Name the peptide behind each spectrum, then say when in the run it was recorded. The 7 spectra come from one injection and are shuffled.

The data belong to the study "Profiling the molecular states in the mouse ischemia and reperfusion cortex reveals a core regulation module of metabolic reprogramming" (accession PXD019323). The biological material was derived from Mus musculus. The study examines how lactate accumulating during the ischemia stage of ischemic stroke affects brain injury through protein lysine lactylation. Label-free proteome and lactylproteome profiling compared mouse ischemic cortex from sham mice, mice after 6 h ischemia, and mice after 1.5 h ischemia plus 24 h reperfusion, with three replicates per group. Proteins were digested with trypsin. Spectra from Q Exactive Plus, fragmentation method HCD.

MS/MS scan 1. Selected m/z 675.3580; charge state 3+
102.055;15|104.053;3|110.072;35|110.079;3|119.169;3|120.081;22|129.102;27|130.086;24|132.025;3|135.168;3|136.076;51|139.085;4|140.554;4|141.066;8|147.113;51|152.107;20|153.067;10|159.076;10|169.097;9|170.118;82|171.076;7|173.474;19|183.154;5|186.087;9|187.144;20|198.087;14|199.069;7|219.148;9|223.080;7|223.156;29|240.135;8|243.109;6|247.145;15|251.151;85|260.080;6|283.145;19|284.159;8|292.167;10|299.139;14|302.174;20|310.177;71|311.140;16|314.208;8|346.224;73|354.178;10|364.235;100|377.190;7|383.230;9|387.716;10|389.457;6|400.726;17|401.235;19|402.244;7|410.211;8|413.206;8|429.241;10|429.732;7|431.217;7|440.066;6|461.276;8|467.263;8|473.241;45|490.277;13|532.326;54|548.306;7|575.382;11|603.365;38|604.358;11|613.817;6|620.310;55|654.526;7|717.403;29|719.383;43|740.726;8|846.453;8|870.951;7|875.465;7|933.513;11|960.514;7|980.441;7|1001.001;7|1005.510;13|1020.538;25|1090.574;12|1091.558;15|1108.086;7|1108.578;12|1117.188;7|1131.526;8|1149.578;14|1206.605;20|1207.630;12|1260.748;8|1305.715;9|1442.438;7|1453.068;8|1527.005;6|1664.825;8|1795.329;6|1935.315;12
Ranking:
1. HLIPAANTGESK(hib)VFYYK, probability 0.90
Peak assignments: imm E at 102.055; imm H at 110.072; imm F at 120.081; y1-H2O at 129.102; y1-NH3 at 130.086; imm Y at 136.076; int. TG-H2O at 141.066; y1 at 147.113; int. TG at 159.076; int. PA at 169.097; int. AN at 186.087; int. VF-CO at 219.148; a2 at 223.156; int. PAA at 240.135; int. VF at 247.145; b2 at 251.151; int. FY-CO at 283.145; int. SK(hib)-H2O at 284.159; y2-H2O at 292.167; int. SK(hib) at 302.174; y2 at 310.177; int. FY at 311.140; int. K(hib)V at 314.208; b3-H2O at 346.224; int. PAAN at 354.178; b3 at 364.235; b8-H2O^2+ at 400.726; int. VFY at 410.211; int. ESK(hib)-H2O at 413.206; b9-H2O^2+ at 429.241; b9-NH3^2+ at 429.732; int. ESK(hib) at 431.217; int. K(hib)VF at 461.276; y6^2+ at 467.263; y3 at 473.241; b5 at 532.326; int. SK(hib)VF at 548.306; b6 at 603.365; y4 at 620.310; b7 at 717.403; y5 at 719.383; b9 at 875.465; y6 at 933.513; y7 at 1020.538; b11 at 1091.558; y8 at 1149.578; y9 at 1206.605
Retention time: 28.3 min

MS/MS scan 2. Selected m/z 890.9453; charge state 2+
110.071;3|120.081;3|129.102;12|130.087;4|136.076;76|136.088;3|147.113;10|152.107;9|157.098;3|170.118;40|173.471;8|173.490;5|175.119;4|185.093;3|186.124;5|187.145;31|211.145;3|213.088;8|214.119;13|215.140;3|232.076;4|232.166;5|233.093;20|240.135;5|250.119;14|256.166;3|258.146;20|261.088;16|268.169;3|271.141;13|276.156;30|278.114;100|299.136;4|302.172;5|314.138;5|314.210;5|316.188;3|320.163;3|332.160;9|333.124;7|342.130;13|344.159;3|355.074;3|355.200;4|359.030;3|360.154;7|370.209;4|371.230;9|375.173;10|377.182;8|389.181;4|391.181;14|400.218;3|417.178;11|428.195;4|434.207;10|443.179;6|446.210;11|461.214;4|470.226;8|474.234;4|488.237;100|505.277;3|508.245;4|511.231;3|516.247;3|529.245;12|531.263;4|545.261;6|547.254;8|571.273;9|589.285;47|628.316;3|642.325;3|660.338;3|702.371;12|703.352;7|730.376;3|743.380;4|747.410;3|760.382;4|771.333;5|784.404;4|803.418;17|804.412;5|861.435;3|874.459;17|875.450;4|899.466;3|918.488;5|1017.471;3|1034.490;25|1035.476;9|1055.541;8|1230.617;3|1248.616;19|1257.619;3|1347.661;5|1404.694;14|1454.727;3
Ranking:
1. YNVGVK(hib)C(cam)ATITPDEK, probability 0.90
Peak assignments: y1-H2O at 129.102; y1-NH3 at 130.087; imm Y at 136.076; y1 at 147.113; int. VG at 157.098; int. PD-CO at 185.093; int. NV-CO at 186.124; int. TI-CO at 187.145; int. PD at 213.088; int. NV at 214.119; int. TI at 215.140; int. C(cam)A at 232.076; a2 at 250.119; int. VGV at 256.166; y2-H2O at 258.146; b2-NH3 at 261.088; int. NVG at 271.141; y2 at 276.156; b2 at 278.114; int. TPD at 314.138; int. VK(hib) at 314.210; int. TIT at 316.188; int. C(cam)AT at 333.124; int. PDE at 342.130; b3-NH3 at 360.154; int. NVGV at 370.209; int. GVK(hib) at 371.230; int. K(hib)C(cam) at 375.173; b3 at 377.182; y3 at 391.181; b4-NH3 at 417.178; b4 at 434.207; int. TPDE at 443.179; int. K(hib)C(cam)A at 446.210; y4-H2O at 470.226; y4 at 488.237; b5-NH3 at 516.247; b9-H2O^2+ at 531.263; int. K(hib)C(cam)AT at 547.254; y5-H2O at 571.273; y5 at 589.285; y6 at 702.371; b6-NH3 at 730.376; y13-H2O^2+ at 743.380; b6 at 747.410; y7 at 803.418; y8 at 874.459; y9-NH3 at 1017.471; y9 at 1034.490; y10-H2O at 1230.617; y10 at 1248.616; y12 at 1404.694
Retention time: 23.6 min

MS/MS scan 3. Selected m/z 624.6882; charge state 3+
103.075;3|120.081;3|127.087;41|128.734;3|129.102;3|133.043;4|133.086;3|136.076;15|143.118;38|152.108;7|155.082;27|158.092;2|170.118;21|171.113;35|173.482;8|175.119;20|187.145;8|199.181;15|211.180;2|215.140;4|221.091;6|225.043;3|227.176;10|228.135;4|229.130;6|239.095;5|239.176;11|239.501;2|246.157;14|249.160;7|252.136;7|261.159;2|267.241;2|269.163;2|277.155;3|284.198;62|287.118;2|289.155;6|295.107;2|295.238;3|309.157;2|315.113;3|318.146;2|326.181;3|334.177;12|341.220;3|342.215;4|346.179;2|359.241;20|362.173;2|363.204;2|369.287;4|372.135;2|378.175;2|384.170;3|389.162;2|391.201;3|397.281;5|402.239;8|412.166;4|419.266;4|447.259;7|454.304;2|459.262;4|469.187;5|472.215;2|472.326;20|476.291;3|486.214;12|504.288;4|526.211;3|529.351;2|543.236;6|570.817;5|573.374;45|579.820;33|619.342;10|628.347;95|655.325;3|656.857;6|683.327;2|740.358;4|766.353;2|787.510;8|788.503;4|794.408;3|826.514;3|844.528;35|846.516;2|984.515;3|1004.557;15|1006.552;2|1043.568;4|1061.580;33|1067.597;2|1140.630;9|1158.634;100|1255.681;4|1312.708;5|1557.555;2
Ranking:
1. GILLYGPPGC(cam)GK(hib)TLLAR, probability 0.90
Peak assignments: int. GP-CO at 127.087; imm C(cam) at 133.043; imm Y at 136.076; a2 at 143.118; int. GP at 155.082; y1-NH3 at 158.092; b2 at 171.113; y1 at 175.119; int. TL-CO at 187.145; int. IL-CO at 199.181; int. TL at 215.140; int. YG at 221.091; int. IL at 227.176; y2-NH3 at 229.130; y2 at 246.157; int. LY-CO at 249.160; int. GPP at 252.136; int. LY at 277.155; b3 at 284.198; int. GPPG at 309.157; int. PGC(cam) at 315.113; int. YGP at 318.146; int. LYG at 334.177; y3-NH3 at 342.215; y3 at 359.241; a4 at 369.287; int. PGC(cam)G at 372.135; b4 at 397.281; int. PPGC(cam) at 412.166; int. LLYG at 447.259; int. PPGC(cam)G at 469.187; y4 at 472.326; y10-H2O^2+ at 570.817; y5 at 573.374; y10^2+ at 579.820; y11-H2O^2+ at 619.342; y11^2+ at 628.347; y12^2+ at 656.857; y6 at 787.510; y7-H2O at 826.514; y7 at 844.528; y8 at 1004.557; y9-H2O at 1043.568; y9 at 1061.580; y10-H2O at 1140.630; y10 at 1158.634; y11 at 1255.681; y12 at 1312.708
Retention time: 40.6 min

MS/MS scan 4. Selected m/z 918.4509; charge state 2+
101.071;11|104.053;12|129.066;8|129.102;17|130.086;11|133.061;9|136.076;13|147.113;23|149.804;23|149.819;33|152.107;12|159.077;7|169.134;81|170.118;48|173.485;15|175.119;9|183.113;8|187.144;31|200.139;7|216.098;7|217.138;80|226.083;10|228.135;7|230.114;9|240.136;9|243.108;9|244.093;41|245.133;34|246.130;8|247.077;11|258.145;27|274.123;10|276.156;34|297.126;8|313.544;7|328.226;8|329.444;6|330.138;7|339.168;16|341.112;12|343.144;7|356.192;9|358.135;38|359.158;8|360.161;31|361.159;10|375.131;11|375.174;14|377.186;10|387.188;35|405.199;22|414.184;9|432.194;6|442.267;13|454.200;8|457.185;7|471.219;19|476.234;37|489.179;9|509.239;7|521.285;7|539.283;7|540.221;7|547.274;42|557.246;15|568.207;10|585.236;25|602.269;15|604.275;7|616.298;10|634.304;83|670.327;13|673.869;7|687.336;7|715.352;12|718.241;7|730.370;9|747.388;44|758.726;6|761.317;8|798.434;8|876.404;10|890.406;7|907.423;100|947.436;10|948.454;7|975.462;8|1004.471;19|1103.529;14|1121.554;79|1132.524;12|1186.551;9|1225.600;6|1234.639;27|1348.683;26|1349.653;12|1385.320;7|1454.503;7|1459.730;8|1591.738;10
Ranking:
1. LMDQNLK(hib)C(cam)LSAAEEK, probability 0.90
Peak assignments: imm Q at 101.071; imm M at 104.053; y1-H2O at 129.102; y1-NH3 at 130.086; y1 at 147.113; int. SA at 159.077; int. NL-CO at 200.139; int. DQ-CO at 216.098; a2 at 217.138; int. NL at 228.135; int. SAA at 230.114; int. QN at 243.108; int. DQ at 244.093; b2 at 245.133; int. C(cam)L-CO at 246.130; int. MD at 247.077; y2-H2O at 258.145; int. C(cam)L at 274.123; y2 at 276.156; int. LK(hib) at 328.226; int. QNL at 356.192; int. DQN at 358.135; int. SAAE at 359.158; b3 at 360.161; int. K(hib)C(cam) at 375.174; y3-H2O at 387.188; y3 at 405.199; int. C(cam)LSA at 432.194; int. NLK(hib) at 442.267; int. DQNL at 471.219; y4 at 476.234; int. MDQN at 489.179; y5 at 547.274; b5-NH3 at 585.236; b5 at 602.269; y6-H2O at 616.298; y6 at 634.304; b6 at 715.352; y7-NH3 at 730.370; y7 at 747.388; y8-NH3 at 890.406; y8 at 907.423; y9-H2O at 1103.529; y9 at 1121.554; y10 at 1234.639; y11 at 1348.683; y12-NH3 at 1459.730
Retention time: 27.5 min

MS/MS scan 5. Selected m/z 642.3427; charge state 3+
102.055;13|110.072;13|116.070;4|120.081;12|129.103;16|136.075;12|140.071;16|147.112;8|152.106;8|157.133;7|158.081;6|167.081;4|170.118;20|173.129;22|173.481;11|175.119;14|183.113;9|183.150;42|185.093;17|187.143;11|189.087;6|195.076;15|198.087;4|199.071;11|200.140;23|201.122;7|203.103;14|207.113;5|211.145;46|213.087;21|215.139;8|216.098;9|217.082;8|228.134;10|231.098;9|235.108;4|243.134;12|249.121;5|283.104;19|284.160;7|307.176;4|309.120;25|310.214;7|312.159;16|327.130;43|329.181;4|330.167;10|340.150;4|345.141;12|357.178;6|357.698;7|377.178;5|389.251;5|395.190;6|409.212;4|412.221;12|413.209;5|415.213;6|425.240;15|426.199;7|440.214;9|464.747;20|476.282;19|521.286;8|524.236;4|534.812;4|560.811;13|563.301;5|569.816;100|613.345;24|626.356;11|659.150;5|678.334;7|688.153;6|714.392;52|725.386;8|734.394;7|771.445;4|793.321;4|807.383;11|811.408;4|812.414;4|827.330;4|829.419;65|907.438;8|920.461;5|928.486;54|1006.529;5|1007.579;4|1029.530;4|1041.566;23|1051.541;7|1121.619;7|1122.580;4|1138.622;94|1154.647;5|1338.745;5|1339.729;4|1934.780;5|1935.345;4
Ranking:
1. ETNLESLPLVDTHSK(hib)R, probability 0.90
Peak assignments: a1 at 102.055; imm H at 110.072; int. SL-CO at 173.129; y1 at 175.119; int. SL-H2O at 183.113; int. LP-CO at 183.150; int. ES-CO at 189.087; int. TN-H2O at 198.087; int. ES-H2O at 199.071; int. NL-CO at 200.140; int. SL at 201.122; a2 at 203.103; int. LP at 211.145; b2-H2O at 213.087; int. LE-CO at 215.139; int. TN at 216.098; int. ES at 217.082; int. NL at 228.134; b2 at 231.098; int. LE at 243.134; y4^2+ at 307.176; int. PLV at 310.214; int. LES-H2O at 312.159; b3-H2O at 327.130; int. TNL at 329.181; int. LES at 330.167; b3 at 345.141; int. NLE at 357.178; y5^2+ at 357.698; y2 at 389.251; y6^2+ at 415.213; int. PLVD at 425.240; b4-H2O at 440.214; y7^2+ at 464.747; y3 at 476.282; y8^2+ at 521.286; y9-H2O^2+ at 560.811; y9^2+ at 569.816; y4 at 613.345; y10^2+ at 626.356; y5 at 714.392; y12-H2O^2+ at 725.386; y12^2+ at 734.394; y6-H2O at 811.408; y6 at 829.419; y7 at 928.486; y8 at 1041.566; y9 at 1138.622; y11 at 1338.745
Retention time: 28.1 min

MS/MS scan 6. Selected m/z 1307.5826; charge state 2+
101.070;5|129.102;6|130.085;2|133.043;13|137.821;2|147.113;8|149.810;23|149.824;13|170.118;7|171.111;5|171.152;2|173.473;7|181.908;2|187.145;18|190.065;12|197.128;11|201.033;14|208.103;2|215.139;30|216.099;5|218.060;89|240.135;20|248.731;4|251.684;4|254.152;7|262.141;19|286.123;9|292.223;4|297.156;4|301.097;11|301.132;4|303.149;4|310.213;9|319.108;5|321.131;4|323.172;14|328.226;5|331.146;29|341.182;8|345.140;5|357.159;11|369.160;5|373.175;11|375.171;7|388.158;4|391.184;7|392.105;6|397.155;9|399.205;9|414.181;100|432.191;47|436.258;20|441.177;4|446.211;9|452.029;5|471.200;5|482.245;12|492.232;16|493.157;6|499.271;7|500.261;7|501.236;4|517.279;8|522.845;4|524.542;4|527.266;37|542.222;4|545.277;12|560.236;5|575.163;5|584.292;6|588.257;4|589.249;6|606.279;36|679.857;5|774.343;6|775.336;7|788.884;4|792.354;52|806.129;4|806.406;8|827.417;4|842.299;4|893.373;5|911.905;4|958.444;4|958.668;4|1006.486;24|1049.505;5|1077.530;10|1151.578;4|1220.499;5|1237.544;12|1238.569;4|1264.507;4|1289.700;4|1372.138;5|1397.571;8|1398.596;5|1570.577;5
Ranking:
1. GC(cam)ITIIGGGDTATC(cam)C(cam)AK(hib)WNTEDK, probability 0.90
Peak assignments: y1-H2O at 129.102; y1-NH3 at 130.085; imm C(cam) at 133.043; y1 at 147.113; int. IT-CO at 187.145; a2 at 190.065; int. IT-H2O at 197.128; int. IT at 215.139; int. NT at 216.099; b2 at 218.060; y2 at 262.141; int. WN at 301.132; a3 at 303.149; int. ITI-H2O at 310.213; int. ITI at 328.226; b3 at 331.146; int. NTE at 345.140; int. C(cam)IT-H2O at 357.159; y3-H2O at 373.175; int. C(cam)IT at 375.171; y3 at 391.184; int. C(cam)C(cam)A at 392.105; b4-H2O at 414.181; b4 at 432.191; int. C(cam)AK(hib) at 446.211; y4 at 492.232; int. ATC(cam)C(cam) at 493.157; a5 at 517.279; b5-H2O at 527.266; b5 at 545.277; y5-H2O at 588.257; y5-NH3 at 589.249; y5 at 606.279; y6-H2O at 774.343; y6-NH3 at 775.336; y6 at 792.354; y14^2+ at 893.373; b17^2+ at 911.905; y7 at 1006.486; y8 at 1077.530; y9 at 1237.544; y10 at 1397.571
Retention time: 30.8 min

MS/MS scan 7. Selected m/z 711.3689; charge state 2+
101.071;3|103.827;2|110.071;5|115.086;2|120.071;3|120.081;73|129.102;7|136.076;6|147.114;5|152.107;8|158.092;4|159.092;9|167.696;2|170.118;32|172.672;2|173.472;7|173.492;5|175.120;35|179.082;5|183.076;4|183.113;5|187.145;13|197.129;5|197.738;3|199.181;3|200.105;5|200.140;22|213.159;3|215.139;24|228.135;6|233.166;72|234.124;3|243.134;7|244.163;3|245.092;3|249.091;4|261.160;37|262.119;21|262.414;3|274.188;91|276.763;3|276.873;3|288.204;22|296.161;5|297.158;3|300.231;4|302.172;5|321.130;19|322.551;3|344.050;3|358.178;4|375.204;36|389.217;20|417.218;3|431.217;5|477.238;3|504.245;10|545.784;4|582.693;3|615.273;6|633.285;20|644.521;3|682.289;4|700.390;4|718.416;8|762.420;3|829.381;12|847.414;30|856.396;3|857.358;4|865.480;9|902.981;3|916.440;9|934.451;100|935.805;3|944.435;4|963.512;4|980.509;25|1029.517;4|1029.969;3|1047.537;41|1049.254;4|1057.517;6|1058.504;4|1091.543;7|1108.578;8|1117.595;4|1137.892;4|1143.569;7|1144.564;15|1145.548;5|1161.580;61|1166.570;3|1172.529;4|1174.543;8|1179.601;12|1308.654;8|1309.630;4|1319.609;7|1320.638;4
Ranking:
1. LFNLSK(hib)EDDVR, probability 0.90
Peak assignments: imm F at 120.081; y1-NH3 at 158.092; y1 at 175.120; int. NL-CO at 200.140; int. NL at 228.135; a2 at 233.166; int. FN-CO at 234.124; b2 at 261.160; int. FN at 262.119; y2 at 274.188; int. SK(hib) at 302.172; b3-NH3 at 358.178; b3 at 375.204; y3 at 389.217; int. SK(hib)E at 431.217; y4 at 504.245; y5-H2O at 615.273; y5 at 633.285; y6 at 847.414; y7-H2O at 916.440; y7 at 934.451; y8-H2O at 1029.517; y8 at 1047.537; y9-H2O at 1143.569; y9-NH3 at 1144.564; y9 at 1161.580; y10 at 1308.654
Retention time: 28.5 min